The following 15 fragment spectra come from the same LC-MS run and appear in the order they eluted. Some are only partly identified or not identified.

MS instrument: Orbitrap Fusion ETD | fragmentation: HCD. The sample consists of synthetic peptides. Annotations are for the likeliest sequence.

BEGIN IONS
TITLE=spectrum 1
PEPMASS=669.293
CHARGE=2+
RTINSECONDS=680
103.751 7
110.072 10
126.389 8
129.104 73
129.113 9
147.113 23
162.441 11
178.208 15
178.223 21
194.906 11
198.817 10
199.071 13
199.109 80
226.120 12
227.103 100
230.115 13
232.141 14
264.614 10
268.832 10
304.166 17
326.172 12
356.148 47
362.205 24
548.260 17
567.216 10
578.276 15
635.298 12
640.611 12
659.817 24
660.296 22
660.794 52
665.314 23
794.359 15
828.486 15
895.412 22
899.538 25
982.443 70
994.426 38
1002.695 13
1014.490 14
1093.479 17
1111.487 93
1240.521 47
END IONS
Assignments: {"147.113": "y1 +K", "362.205": "y3 +SQ", "578.276": "y5 +TD", "665.314": "y6 +S", "794.359": "y7 +E", "895.412": "y8 +T", "982.443": "y9 +S", "1111.487": "y10 +E", "1240.521": "y11 +E", "227.103": "b2 +PE", "356.148": "b3 +E", "129.104": "y1-18", "1093.479": "y10-18", "199.109": "a2", "660.296": "p-18^2"}
First choice: PEESTESTDSQK (near certain, 99%)
Intensity explained: 61%
Bonds covered: 9 of 11

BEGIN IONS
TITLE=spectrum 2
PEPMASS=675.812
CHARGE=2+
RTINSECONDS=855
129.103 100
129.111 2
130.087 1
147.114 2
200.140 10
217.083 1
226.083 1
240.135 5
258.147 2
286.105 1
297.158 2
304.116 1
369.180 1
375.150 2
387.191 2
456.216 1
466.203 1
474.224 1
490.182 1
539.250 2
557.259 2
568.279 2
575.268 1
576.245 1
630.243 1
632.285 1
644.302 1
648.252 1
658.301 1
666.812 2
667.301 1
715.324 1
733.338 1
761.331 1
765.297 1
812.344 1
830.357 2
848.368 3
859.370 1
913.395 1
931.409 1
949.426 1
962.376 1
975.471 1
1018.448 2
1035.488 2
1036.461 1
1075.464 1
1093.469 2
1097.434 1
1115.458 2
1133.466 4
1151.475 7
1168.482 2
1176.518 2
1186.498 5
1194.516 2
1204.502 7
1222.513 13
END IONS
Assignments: nothing assigned
First choice: no confident match

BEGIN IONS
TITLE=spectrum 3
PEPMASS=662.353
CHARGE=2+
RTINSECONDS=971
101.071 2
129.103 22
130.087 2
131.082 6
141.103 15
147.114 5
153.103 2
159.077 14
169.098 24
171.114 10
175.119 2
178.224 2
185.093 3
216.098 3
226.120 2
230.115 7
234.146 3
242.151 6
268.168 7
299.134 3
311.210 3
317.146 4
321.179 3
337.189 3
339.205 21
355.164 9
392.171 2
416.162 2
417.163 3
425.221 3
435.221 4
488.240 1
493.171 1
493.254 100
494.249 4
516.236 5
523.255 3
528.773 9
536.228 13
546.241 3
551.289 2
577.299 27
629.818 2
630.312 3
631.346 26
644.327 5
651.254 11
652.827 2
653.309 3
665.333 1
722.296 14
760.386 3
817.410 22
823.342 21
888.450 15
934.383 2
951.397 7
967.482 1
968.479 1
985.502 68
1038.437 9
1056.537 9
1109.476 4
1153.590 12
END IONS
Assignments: {"147.114": "y1 +K", "234.146": "y2 +S", "321.179": "y3 +S", "435.221": "y4 +N", "631.346": "y6 +PV", "760.386": "y7 +E", "817.410": "y8 +G", "888.450": "y9 +A", "985.502": "y10 +P", "493.254": "y10^2", "1056.537": "y11 +A", "528.773": "y11^2", "1153.590": "y12 +P", "577.299": "y12^2", "268.168": "b2 +K[+42.0106]P", "339.205": "b3 +A", "129.103": "y1-18", "130.087": "y1-17", "967.482": "y10-18", "968.479": "y10-17", "311.210": "a3", "141.103": "internal PA-28", "169.098": "internal PA", "226.120": "internal PAG", "337.189": "internal PAPA", "355.164": "internal PAGE", "523.255": "internal PAPAGE", "551.289": "internal PAGEPV"}
First choice: K[+42.0106]PAPAGEPVNSSK (toss-up, 50%) or [+42.0106]-KPAPAGEPVNSSK (toss-up, 40%)

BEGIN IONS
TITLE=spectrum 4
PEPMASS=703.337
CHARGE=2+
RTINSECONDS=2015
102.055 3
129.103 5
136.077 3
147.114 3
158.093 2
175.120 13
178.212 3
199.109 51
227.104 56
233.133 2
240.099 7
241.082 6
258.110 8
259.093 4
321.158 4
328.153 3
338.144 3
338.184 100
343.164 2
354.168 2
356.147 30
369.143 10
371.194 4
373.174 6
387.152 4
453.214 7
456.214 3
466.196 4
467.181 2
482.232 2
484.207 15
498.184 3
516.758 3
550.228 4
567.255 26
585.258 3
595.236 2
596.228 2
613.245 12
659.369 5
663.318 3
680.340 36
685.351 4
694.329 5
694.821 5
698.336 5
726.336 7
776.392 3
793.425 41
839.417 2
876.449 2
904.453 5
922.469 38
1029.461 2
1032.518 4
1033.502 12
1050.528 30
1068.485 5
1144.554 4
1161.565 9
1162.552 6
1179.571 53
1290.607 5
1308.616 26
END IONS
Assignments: {"175.120": "y1 +R", "338.184": "y2 +Y", "453.214": "y3 +D", "567.255": "y4 +N", "680.340": "y5 +L", "793.425": "y6 +L", "922.469": "y7 +E", "1050.528": "y8 +Q", "1179.571": "y9 +E", "1308.616": "y10 +E", "227.104": "b2 +PE", "356.147": "b3 +E", "484.207": "b4 +Q", "613.245": "b5 +E", "726.336": "b6 +L", "839.417": "b7 +L", "1068.485": "b9 +ND", "158.093": "y1-17", "321.158": "y2-17", "550.228": "y4-17", "663.318": "y5-17", "776.392": "y6-17", "904.453": "y7-18", "1032.518": "y8-18", "1033.502": "y8-17", "516.758": "y8-18^2", "1161.565": "y9-18", "1162.552": "y9-17", "1290.607": "y10-18", "466.196": "b4-18", "467.181": "b4-17", "595.236": "b5-18", "596.228": "b5-17", "199.109": "a2", "328.153": "a3", "456.214": "a4", "585.258": "a5", "698.336": "a6", "694.329": "p-18^2", "694.821": "p-17^2", "240.099": "internal EQ-18", "241.082": "internal EE-18", "258.110": "internal EQ", "259.093": "internal EE", "343.164": "internal LND", "369.143": "internal EEQ-18", "371.194": "internal QEL", "387.152": "internal EEQ", "102.055": "Imm-E", "136.077": "Imm-Y"}
First choice: PEEQELLNDYR (near certain, 99%)
Intensity explained: 93%
Bonds covered: 10 of 10

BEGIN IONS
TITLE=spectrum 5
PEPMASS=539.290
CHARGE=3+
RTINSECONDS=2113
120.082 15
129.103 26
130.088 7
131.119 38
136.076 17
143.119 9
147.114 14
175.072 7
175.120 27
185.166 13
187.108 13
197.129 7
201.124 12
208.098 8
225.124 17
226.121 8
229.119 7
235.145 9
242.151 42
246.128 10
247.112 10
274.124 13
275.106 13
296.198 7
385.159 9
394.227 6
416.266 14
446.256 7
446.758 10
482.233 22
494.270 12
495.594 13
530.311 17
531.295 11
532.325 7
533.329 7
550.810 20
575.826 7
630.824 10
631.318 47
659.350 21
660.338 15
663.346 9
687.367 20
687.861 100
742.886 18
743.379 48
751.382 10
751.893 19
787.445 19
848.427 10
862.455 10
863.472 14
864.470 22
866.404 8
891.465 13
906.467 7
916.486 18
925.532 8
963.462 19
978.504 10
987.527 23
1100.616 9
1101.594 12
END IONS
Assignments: nothing assigned
First choice: no peptide assigned

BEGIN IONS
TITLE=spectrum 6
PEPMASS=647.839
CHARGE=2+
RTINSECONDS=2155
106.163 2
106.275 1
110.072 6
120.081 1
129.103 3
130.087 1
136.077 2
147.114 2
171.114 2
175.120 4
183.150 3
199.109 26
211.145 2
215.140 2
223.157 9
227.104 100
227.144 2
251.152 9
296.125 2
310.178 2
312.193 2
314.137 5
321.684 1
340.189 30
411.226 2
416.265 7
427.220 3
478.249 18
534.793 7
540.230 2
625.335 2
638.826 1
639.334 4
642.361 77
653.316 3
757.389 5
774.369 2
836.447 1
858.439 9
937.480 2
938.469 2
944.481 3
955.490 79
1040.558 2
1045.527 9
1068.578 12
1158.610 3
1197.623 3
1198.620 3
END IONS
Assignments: {"175.120": "y1 +R", "416.265": "y4 +GAL", "642.361": "y6 +PE", "321.684": "y6^2", "757.389": "y7 +D", "858.439": "y8 +T", "955.490": "y9 +P", "478.249": "y9^2", "1068.578": "y10 +L", "534.793": "y10^2", "1197.623": "y11 +E", "227.104": "b2 +PE", "340.189": "b3 +L", "653.316": "b6 +PTD", "625.335": "y6-17", "937.480": "y9-18", "938.469": "y9-17", "199.109": "a2", "312.193": "a3", "183.150": "internal LP-28", "211.145": "internal LP", "296.125": "internal PTD-18", "314.137": "internal PTD", "427.220": "internal LPTD", "540.230": "internal PTDPE", "1198.620": "y11 isotope"}
First choice: PELPTDPEGALR (near certain, 99%)
Intensity explained: 85%
Bonds covered: 8 of 11

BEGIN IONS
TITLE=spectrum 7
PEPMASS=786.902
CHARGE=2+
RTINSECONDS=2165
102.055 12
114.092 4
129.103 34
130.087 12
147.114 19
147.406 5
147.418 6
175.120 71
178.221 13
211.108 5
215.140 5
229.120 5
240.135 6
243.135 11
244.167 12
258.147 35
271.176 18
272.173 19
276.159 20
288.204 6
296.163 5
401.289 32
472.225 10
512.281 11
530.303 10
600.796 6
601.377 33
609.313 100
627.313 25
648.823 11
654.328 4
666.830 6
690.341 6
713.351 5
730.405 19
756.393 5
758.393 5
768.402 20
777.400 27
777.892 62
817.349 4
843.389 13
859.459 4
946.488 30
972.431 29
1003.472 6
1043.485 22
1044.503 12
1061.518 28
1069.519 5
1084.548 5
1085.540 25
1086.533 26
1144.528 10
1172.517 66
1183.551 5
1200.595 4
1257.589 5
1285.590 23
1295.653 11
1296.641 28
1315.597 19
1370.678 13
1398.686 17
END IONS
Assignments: {"175.120": "y1 +R", "288.204": "y2 +I", "401.289": "y3 +I", "601.377": "y5 +AE", "730.405": "y6 +E", "859.459": "y7 +E", "946.488": "y8 +S", "1061.518": "y9 +D", "609.313": "y10^2 +R", "666.830": "y11^2 +D", "512.281": "b4", "627.313": "b5 +D", "843.389": "b7 +SE", "972.431": "b8 +E", "1172.517": "b10 +AE", "1285.590": "b11 +I", "1398.686": "b12 +I", "271.176": "y2-17", "1044.503": "y9-17", "1200.595": "y10-17", "600.796": "y10-17^2", "114.092": "a1", "1144.528": "a10", "1257.589": "a11", "1370.678": "a12", "777.892": "p-18^2", "215.140": "internal EI-28", "243.135": "internal EI", "102.055": "Imm-E"}
First choice: [+42.0106]-VVDRDSEEAEIIR (toss-up, 60%)

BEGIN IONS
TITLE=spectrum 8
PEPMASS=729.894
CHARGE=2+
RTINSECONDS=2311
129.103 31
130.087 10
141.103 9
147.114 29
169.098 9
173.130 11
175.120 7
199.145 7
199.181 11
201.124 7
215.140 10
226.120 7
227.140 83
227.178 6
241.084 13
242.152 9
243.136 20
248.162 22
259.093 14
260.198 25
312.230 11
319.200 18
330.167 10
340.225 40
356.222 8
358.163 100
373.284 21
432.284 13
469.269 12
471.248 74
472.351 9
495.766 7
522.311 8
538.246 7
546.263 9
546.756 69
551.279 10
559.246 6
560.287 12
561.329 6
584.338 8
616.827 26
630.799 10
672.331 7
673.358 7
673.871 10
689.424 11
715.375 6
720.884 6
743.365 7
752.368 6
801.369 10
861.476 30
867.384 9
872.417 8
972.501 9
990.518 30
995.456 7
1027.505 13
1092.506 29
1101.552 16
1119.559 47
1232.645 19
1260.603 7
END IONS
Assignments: {"147.114": "y1 +K", "248.162": "y2 +T", "319.200": "y3 +A", "432.284": "y4 +I", "561.329": "y5 +E", "689.424": "y6 +K", "861.476": "y8 +GD", "990.518": "y9 +E", "495.766": "y9^2", "1119.559": "y10 +E", "560.287": "y10^2", "1232.645": "y11 +I", "616.827": "y11^2", "227.140": "b2 +[+42.0106]-AI", "340.225": "b3 +I", "469.269": "b4 +E", "1027.505": "b9", "129.103": "y1-18", "130.087": "y1-17", "972.501": "y9-18", "1101.552": "y10-18", "551.279": "y10-18^2", "199.145": "a2", "312.230": "a3", "720.884": "p-18^2", "199.181": "internal II-28", "215.140": "internal IE-28", "227.178": "internal II", "241.084": "internal EE-18", "243.136": "internal IE", "259.093": "internal EE", "356.222": "internal IIE"}
First choice: [+42.0106]-AIIEEGDKEIATK (very likely, 90%)
Intensity explained: 53%
Bonds covered: 10 of 12

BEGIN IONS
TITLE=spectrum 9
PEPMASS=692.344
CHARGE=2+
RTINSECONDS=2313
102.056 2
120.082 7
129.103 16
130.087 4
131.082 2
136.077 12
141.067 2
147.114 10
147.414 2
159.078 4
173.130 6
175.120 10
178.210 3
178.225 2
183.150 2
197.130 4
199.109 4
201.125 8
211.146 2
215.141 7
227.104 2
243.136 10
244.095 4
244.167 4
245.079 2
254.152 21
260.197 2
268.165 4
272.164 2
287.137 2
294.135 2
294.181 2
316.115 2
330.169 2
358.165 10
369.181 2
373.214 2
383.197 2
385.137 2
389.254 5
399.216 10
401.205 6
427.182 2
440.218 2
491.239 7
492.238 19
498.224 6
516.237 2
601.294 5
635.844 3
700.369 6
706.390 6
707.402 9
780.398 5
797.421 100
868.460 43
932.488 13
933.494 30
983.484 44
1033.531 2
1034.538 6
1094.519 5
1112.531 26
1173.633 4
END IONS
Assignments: {"175.120": "y1 +R", "389.254": "y3 +LT", "601.294": "y5 +D[-18.0106]D", "700.369": "y6 +V", "797.421": "y7 +P", "399.216": "y7^2", "868.460": "y8 +A", "983.484": "y9 +D", "492.238": "y9^2", "1112.531": "y10 +E", "159.078": "b2 +AS", "272.164": "b3 +L", "401.205": "b4 +E", "516.237": "b5 +D", "780.398": "y7-17", "1094.519": "y10-18", "141.067": "b2-18", "254.152": "b3-18", "383.197": "b4-18", "498.224": "b5-18", "131.082": "a2", "244.167": "a3", "373.214": "a4", "173.130": "internal SL-28", "197.130": "internal PV", "201.125": "internal SL", "215.141": "internal LT", "243.136": "internal LE", "245.079": "internal ED", "268.165": "internal APV", "316.115": "internal EDA", "330.169": "internal SLE", "358.165": "internal LED", "427.182": "internal D[-18.0106]DLT", "102.056": "Imm-E"}
First choice: ASLEDAPVD[-18.0106]DLTR (toss-up, 40%) or ASLEDAPVDD[-18.0106]LTR (toss-up, 40%) or ASLEDAPVDDLT[-18.0106]R (long shot, 5%)

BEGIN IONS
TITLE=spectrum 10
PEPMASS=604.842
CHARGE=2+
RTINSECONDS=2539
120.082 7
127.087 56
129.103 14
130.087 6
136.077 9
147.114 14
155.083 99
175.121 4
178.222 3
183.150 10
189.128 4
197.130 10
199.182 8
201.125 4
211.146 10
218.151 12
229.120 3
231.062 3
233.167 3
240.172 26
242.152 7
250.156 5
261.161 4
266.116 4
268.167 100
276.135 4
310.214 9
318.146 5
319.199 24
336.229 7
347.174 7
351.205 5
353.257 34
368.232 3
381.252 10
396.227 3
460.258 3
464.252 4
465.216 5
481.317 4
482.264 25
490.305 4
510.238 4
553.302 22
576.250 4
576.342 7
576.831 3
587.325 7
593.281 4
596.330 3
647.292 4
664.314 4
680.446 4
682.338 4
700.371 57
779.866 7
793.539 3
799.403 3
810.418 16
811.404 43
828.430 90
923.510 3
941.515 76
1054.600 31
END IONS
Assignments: {"147.114": "y1 +K", "218.151": "y2 +A", "319.199": "y3 +T", "482.264": "y4 +Y", "553.302": "y5 +A", "700.371": "y6 +F", "828.430": "y7 +Q", "941.515": "y8 +L", "1054.600": "y9 +L", "155.083": "b2 +GP", "268.167": "b3 +L", "381.252": "b4 +L", "129.103": "y1-18", "130.087": "y1-17", "201.125": "y2-17", "464.252": "y4-18", "810.418": "y7-18", "811.404": "y7-17", "923.510": "y8-18", "250.156": "b3-18", "127.087": "a2", "240.172": "a3", "353.257": "a4", "596.330": "p-17^2", "183.150": "internal PL-28", "211.146": "internal PL", "242.152": "internal LQ", "276.135": "internal QF", "347.174": "internal QFA", "460.258": "internal LQFA", "510.238": "internal QFAY", "120.082": "Imm-F", "136.077": "Imm-Y"}
First choice: GPLLQFAYTAK (near certain, 99%)
Intensity explained: 85%
Bonds covered: 9 of 10

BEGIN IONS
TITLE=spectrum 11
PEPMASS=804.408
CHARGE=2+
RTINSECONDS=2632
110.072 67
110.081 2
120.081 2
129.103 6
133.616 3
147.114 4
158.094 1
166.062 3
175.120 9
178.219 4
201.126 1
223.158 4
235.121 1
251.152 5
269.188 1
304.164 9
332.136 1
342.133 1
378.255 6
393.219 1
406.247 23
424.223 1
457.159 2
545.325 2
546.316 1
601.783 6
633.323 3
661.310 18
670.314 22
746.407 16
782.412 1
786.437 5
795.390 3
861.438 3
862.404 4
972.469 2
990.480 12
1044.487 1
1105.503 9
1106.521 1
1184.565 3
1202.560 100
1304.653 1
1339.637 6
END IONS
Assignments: {"175.120": "y1 +R", "304.164": "y2 +E", "633.323": "y5 +SLE", "746.407": "y6 +I", "861.438": "y7 +D", "990.480": "y8 +E", "1105.503": "y9 +D", "1202.560": "y10 +P", "601.783": "y10^2", "1339.637": "y11 +H", "670.314": "y11^2", "269.188": "b2 +[+42.0106]-LI", "406.247": "b3 +H", "862.404": "b7", "1304.653": "b11", "158.094": "y1-17", "972.469": "y8-18", "1184.565": "y10-18", "661.310": "y11-18^2", "378.255": "a3", "795.390": "p-18^2", "201.126": "internal IS", "223.158": "internal IH-28", "235.121": "internal HP", "251.152": "internal IH", "342.133": "internal PDE", "457.159": "internal PDED", "110.072": "Imm-H", "1106.521": "y9 isotope"}
First choice: [+42.0106]-LIHPDEDISLEER (very likely, 85%)
Intensity explained: 90%
Bonds covered: 9 of 12

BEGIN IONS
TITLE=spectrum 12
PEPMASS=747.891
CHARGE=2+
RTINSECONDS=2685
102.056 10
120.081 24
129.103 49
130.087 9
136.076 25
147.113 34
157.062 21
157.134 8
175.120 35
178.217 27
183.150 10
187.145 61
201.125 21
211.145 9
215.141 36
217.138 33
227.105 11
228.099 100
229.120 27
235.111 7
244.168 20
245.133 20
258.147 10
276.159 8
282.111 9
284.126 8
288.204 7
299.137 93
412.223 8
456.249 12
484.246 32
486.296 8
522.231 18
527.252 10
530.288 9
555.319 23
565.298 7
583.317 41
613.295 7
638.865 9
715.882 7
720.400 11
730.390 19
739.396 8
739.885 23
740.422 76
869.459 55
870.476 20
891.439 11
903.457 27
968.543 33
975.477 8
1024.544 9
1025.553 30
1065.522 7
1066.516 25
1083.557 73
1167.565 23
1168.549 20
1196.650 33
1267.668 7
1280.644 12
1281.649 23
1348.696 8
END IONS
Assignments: {"175.120": "y1 +R", "530.288": "y4 +HAF", "740.422": "y6 +PI", "869.459": "y7 +E", "968.543": "y8 +V", "1083.557": "y9 +D", "1196.650": "y10 +L", "157.062": "b1 +[+42.0106]-N", "228.099": "b2 +A", "299.137": "b3 +A", "412.223": "b4 +L", "527.252": "b5 +D", "282.111": "b3-17", "183.150": "internal PI-28", "201.125": "internal LD-28", "211.145": "internal PI", "227.105": "internal EP", "229.120": "internal LD", "102.056": "Imm-E", "120.081": "Imm-F", "870.476": "y7 isotope"}
First choice: [+42.0106]-NAALDVEPIHAFR (very likely, 85%)
Intensity explained: 46%
Bonds covered: 9 of 12

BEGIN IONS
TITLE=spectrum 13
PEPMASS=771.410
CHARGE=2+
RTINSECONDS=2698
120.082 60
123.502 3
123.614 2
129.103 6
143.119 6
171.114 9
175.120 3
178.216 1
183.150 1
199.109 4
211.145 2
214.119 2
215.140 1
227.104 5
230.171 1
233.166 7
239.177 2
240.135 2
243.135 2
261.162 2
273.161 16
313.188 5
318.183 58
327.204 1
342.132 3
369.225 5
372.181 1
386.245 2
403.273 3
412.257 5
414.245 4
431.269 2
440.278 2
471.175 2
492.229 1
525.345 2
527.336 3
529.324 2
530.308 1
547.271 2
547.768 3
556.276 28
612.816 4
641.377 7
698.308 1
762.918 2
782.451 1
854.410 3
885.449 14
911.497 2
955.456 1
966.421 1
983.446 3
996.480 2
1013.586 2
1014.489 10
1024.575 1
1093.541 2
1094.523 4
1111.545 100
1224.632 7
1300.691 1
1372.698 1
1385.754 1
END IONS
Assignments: {"414.245": "y3 +RE[-18.0106]K", "527.336": "y4 +L", "641.377": "y5 +N", "885.449": "y7 +DE", "1014.489": "y8 +E", "1111.545": "y9 +P", "556.276": "y9^2", "1224.632": "y10 +L", "612.816": "y10^2", "171.114": "b2 +GL", "318.183": "b3 +F", "431.269": "b4 +L", "129.103": "y1-18", "240.135": "y2-18", "996.480": "y8-18", "1093.541": "y9-18", "1094.523": "y9-17", "547.271": "y9-18^2", "547.768": "y9-17^2", "143.119": "a2", "403.273": "a4", "183.150": "internal LP-28", "199.109": "internal PE-28", "211.145": "internal LP", "227.104": "internal PE", "233.166": "internal LF-28", "261.162": "internal LF", "342.132": "internal PED", "471.175": "internal PEDE", "698.308": "internal PEDENL", "120.082": "Imm-F"}
First choice: GLFLPEDENLRE[-18.0106]K (likely, 70%)

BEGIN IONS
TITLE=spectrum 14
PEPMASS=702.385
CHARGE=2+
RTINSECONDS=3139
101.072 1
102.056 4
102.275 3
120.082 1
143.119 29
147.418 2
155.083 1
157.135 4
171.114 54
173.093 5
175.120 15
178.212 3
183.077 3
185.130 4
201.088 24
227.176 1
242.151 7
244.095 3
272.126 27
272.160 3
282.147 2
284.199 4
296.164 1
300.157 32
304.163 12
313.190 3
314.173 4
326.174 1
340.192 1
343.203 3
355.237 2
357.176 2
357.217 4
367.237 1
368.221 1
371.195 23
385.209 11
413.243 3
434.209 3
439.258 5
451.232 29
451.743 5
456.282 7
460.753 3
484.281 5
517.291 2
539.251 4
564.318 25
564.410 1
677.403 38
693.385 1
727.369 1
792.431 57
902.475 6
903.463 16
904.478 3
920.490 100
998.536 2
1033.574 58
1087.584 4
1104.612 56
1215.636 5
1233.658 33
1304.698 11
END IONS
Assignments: {"175.120": "y1 +R", "304.163": "y2 +E", "451.232": "y3 +F", "564.318": "y4 +L", "677.403": "y5 +L", "792.431": "y6 +D", "920.490": "y7 +Q", "460.753": "y7^2", "1033.574": "y8 +L", "517.291": "y8^2", "1104.612": "y9 +A", "1233.658": "y10 +E", "1304.698": "y11 +A", "171.114": "b2 +VA", "300.157": "b3 +E", "371.195": "b4 +A", "484.281": "b5 +L", "727.369": "b7 +QD", "434.209": "y3-17", "902.475": "y7-18", "903.463": "y7-17", "451.743": "y7-18^2", "1087.584": "y9-17", "1215.636": "y10-18", "282.147": "b3-18", "143.119": "a2", "272.160": "a3", "343.203": "a4", "456.282": "a5", "693.385": "p-18^2", "157.135": "internal AL-28", "173.093": "internal AE-28", "183.077": "internal AE-18", "185.130": "internal AL", "201.088": "internal AE", "227.176": "internal LL", "242.151": "internal LQ", "244.095": "internal QD", "272.126": "internal AEA", "296.164": "internal EAL-18", "313.190": "internal ALQ", "314.173": "internal EAL", "357.176": "internal LQD", "385.209": "internal AEAL", "101.072": "Imm-Q", "102.056": "Imm-E", "120.082": "Imm-F", "904.478": "y7-17 isotope"}
First choice: VAEALQDLLFER (near certain, 99%)
Intensity explained: 95%
Bonds covered: 11 of 11

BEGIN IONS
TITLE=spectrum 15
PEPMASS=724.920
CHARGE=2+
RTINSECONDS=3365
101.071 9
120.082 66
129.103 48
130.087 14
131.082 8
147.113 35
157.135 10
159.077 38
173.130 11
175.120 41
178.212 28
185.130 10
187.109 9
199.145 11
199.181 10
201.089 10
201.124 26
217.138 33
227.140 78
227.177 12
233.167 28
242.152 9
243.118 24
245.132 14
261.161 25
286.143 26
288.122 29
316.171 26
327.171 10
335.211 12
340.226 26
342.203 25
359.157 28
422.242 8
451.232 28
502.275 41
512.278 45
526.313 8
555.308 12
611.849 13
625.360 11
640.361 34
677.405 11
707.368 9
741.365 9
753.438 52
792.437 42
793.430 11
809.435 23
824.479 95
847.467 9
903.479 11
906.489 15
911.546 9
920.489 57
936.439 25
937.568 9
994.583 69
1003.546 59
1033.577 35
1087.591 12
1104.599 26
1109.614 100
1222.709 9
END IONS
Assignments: {"175.120": "y1 +R", "526.313": "y4 +THL", "640.361": "y5 +N", "753.438": "y6 +L", "824.479": "y7 +A", "937.568": "y8 +L", "994.583": "y9 +G", "1109.614": "y10 +D", "555.308": "y10^2", "1222.709": "y11 +L", "611.849": "y11^2", "227.140": "b2 +[+42.0106]-AL", "340.226": "b3 +L", "512.278": "b5 +DG", "625.360": "b6 +L", "906.489": "b9-17", "199.145": "a2", "242.152": "internal GLA", "286.143": "internal LDG", "342.203": "internal LLD"}
First choice: [+42.0106]-ALLDGLALNTHLR (very likely, 85%)
Intensity explained: 41%
Bonds covered: 9 of 12